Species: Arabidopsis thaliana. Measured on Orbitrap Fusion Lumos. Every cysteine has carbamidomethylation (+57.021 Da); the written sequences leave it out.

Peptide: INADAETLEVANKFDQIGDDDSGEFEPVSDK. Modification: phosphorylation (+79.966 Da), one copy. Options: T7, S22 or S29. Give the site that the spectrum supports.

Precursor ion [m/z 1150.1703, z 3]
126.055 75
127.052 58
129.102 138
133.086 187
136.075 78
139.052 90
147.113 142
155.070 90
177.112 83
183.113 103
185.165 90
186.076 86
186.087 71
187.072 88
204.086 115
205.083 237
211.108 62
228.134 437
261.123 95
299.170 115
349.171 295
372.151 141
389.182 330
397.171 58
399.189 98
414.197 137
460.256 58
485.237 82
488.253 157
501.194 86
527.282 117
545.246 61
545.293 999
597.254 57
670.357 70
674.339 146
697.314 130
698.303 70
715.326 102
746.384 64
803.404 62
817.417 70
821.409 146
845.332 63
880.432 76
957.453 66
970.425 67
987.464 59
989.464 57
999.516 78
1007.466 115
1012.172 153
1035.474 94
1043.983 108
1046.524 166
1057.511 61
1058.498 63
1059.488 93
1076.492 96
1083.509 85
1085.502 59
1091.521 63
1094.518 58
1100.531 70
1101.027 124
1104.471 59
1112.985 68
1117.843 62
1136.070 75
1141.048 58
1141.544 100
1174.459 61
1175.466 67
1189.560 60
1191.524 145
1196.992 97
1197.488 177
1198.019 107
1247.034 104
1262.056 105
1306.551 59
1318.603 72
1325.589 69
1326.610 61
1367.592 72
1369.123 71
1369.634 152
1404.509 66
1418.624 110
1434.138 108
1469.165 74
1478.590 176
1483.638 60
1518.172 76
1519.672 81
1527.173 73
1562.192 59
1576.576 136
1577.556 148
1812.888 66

Placement on S22 fits y3 at 349.171, y5 at 545.293 and y7 at 821.409; placement on S29 does not. Evidence: b7 at 715.326, y21(2+) at 1196.992 and y14 at 1576.576. Fits S22. Does not fit T7. Site assignment: S22 (INADAETLEVANKFDQIGDDDS[Phospho]GEFEPVSDK).

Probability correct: 0.99
Peak identities: 129.102 (y1-18); 147.113 (y1); 186.087 (internal-NA); 187.072 (internal-AD); 211.108 (b2-17); 228.134 (b2); 299.170 (b3); 349.171 (y3); 372.151 (internal-NADA); 397.171 (b4-17); 399.189 (internal-PVSD); 414.197 (b4); 485.237 (b5); 527.282 (y5-18); 545.293 (y5); 597.254 (b6-17); 674.339 (y6); 697.314 (b7-18); 698.303 (b7-17); 715.326 (b7); 803.404 (y7-18); 821.409 (y7); 845.332 (y15(2+)); 880.432 (b16(2+)); 957.453 (b9); 989.464 (y9-18); 1007.466 (y9); 1076.492 (y10-98); 1104.471 (y19(2+)); 1174.459 (y10); 1175.466 (y10 iso1); 1191.524 (y11-98); 1196.992 (y21(2+)); 1197.488 (y21(2+) iso1); 1262.056 (y23-98(2+)); 1306.551 (y12-98); 1318.603 (y24-98(2+)); 1367.592 (y24(2+)); 1369.123 (y25-98(2+)); 1369.634 (y25-98(2+) iso1); 1404.509 (y12); 1469.165 (y27-98(2+)); 1478.590 (y14-98); 1518.172 (y27(2+)); 1562.192 (y29-98(2+)); 1576.576 (y14); 1577.556 (y14 iso1)